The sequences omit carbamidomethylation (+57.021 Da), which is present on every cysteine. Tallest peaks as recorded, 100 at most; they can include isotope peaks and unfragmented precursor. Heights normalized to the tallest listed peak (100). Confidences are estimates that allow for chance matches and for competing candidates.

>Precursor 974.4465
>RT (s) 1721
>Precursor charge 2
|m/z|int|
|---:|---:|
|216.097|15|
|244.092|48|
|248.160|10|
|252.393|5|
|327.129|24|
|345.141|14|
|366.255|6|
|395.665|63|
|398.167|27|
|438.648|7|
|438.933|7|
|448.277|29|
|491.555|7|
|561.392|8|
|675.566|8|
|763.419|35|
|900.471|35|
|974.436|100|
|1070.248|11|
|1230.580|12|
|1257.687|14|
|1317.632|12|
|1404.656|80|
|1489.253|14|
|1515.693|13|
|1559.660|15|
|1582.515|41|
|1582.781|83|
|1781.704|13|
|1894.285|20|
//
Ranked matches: {"NETAQSSSNEHSLDSITK": "near certain"}
Modifications: none
Calculated monoisotopic mass: 1946.8817 Da
Error: -1.7 ppm
Matched intensity: 44%
Bonds covered: 8 of 17
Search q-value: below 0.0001
Observed mass: 1946.878 Da
Stretches of unproven order: N1-E2, A4-Q5, S7-E10, S12-D14, S15-I16, T17-K18
Assignments: y13 = 1404.656, b2 = 244.092, y7 = 763.419, y8 = 900.471, y4 = 448.277, b4-H2O = 398.167, b3-H2O = 327.129, a2 = 216.097, b3 = 345.141, y14-NH3 = 1515.693, y12 = 1317.632, y2 = 248.160

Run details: The biological source of the sample is Schistosoma mansoni. Sample details: material: esophageal fragment of adult worm; time: adult, 45 days after mouse infection. Proteolytic enzyme: trypsin. Mass spectrometer: Q Exactive HF.